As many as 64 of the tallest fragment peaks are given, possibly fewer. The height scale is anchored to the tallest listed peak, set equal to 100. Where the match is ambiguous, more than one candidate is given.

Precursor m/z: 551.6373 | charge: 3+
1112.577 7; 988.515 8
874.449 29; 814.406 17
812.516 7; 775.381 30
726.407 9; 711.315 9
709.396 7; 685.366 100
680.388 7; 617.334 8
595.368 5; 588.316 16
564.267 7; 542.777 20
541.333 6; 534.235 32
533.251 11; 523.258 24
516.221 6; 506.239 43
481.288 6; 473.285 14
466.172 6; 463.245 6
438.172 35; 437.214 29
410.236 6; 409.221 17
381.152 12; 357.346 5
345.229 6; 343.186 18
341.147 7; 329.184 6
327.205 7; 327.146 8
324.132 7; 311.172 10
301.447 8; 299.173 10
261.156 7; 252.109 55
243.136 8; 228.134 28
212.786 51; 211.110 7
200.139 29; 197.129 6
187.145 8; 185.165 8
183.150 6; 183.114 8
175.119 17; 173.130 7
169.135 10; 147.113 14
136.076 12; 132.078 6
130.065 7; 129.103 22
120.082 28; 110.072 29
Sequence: VQTVLGQIEPDQLGR
P(correct): 0.99
Could also be: none close
Chemical formula: C71H121N21O24
Share of listed intensity explained: 32%
Backbone bonds with an ion: 10 of 14
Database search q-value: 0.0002
From protein: N-acetyltaurine hydrolase (pter, Q0P3Z2)
Protein positions: 8-22
Species: Danio rerio
Measured neutral mass: 1651.890 Da
Order not shown by the fragments: V1-Q2, V4-L5, G6-Q7, L13-G14
Annotation: y6 at 685.366, a2 at 200.139, b2 at 228.134, y6(2+) at 343.186, y7 at 814.406, y1 at 175.119, y5 at 588.316, y4 at 473.285, int LGQ at 299.173, b3-18 at 311.172, b7 at 726.407, b2-17 at 211.110, int PDQ at 341.147, b7-17 at 709.396, y10 at 1112.577, b4-18 at 410.236, b5 at 541.333, y3 at 345.229, b3 at 329.184

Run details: The sample originates from Danio rerio. Experimental condition: material: gastrointestinal tract. Enzyme: trypsin. MS/MS on Q Exactive HF, fragmentation by HCD.